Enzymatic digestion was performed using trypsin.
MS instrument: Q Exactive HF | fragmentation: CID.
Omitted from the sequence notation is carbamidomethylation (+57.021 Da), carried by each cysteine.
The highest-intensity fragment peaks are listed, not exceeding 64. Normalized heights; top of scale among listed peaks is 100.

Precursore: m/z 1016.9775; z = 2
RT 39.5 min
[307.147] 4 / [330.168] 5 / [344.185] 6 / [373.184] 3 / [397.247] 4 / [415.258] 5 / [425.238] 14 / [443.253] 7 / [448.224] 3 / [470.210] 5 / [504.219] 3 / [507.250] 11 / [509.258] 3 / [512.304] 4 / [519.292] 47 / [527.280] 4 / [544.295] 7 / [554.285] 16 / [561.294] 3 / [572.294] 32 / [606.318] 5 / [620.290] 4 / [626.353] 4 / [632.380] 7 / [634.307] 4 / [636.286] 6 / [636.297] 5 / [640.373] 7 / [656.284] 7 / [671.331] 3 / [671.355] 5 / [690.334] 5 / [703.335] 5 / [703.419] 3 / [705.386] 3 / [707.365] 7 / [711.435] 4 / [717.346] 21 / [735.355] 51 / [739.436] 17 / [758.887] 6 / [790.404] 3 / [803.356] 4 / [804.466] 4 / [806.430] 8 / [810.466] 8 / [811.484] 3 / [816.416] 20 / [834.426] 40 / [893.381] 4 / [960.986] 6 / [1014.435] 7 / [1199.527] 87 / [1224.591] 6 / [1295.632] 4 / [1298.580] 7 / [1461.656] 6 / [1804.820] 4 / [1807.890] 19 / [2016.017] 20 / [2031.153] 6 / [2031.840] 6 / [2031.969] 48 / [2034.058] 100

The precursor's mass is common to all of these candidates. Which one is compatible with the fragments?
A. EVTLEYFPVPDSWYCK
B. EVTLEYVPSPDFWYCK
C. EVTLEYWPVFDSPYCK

Option B, EVTLEYVPSPDFWYCK. Compare the matched b and y ions: 10 for A, 13 for B and 9 for C.

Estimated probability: 99%
Peak annotations: 307.147 = y2, 470.210 = y3, 656.284 = y4, 803.356 = y5, 1199.527 = y9, 1298.580 = y10, 1461.656 = y11, 1804.820 = y14, 330.168 = b3, 443.253 = b4, 572.294 = b5, 735.355 = b6, 834.426 = b7, 425.238 = b4-H2O, 554.285 = b5-H2O, 717.346 = b6-H2O, 816.416 = b7-H2O, 415.258 = a4, 544.295 = a5, 707.365 = a6, 806.430 = a7, 344.185 = int. TLE, 507.250 = int. TLEY